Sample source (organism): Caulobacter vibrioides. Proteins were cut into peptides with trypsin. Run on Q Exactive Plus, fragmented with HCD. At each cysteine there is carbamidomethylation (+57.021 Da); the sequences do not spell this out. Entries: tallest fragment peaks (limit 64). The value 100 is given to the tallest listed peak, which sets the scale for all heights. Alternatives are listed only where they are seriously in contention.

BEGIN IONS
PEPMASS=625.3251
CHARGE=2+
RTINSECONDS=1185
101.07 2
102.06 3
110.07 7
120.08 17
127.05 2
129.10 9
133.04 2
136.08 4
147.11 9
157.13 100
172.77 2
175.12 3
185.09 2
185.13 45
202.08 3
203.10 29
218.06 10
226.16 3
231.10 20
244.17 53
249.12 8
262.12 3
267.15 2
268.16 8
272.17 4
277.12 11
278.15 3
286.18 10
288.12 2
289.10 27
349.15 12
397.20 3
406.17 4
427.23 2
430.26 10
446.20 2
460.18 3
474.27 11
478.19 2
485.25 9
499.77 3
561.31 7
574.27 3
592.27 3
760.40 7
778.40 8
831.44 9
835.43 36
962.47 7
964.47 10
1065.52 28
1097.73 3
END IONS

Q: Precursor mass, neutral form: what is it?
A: (m/z − 1.00728) × 2 = 1248.636 Da.

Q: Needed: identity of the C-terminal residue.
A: Lysine [K].

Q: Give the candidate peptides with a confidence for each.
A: AITEGGYQSVPK
Match probability: 99%
Lower-ranked matches: n/a

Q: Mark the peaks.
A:
| m/z | ion |
|---|---|
| 147.11 | y(1) |
| 244.17 | y(2) |
| 430.26 | y(4) |
| 778.40 | y(7) |
| 835.43 | y(8) |
| 964.47 | y(9) |
| 1065.52 | y(10) |
| 185.13 | b(2) |
| 286.18 | b(3) |
| 129.10 | y(1)-H2O |
| 226.16 | y(2)-H2O |
| 760.40 | y(7)-H2O |
| 268.16 | b(3)-H2O |
| 397.20 | b(4)-H2O |
| 157.13 | a(2) |
| 203.10 | int(TE-CO) |
| 231.10 | int(TE) |
| 288.12 | int(TEG) |
| 349.15 | int(GYQ) |
| 406.17 | int(GGYQ) |
| 101.07 | immonium Q |
| 102.06 | immonium E |
| 136.08 | immonium Y |

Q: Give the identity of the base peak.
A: The peak at m/z 157.13 is assigned to a(2), which represents the first 2 residues (AI), charge 1+, minus CO.

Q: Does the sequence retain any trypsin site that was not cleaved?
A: None present.